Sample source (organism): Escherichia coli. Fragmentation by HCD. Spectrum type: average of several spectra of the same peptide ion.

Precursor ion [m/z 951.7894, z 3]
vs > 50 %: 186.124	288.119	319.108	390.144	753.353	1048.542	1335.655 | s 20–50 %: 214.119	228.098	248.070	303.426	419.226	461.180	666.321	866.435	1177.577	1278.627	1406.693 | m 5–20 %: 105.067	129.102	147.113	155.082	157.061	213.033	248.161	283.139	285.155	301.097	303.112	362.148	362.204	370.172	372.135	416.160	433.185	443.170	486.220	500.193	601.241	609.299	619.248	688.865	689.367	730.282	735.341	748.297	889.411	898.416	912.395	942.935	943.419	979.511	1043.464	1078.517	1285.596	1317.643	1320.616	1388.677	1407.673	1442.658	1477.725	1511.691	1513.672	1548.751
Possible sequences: {"NVAGDAAEVSSITKPGAEIHEYQPTPGD": 0.60}
Assigned peaks:
y3 288.119
y5 486.220
y9 1043.464
y11 1285.596
y26^2 1320.616
b2 214.119
b3 285.155
a2 186.124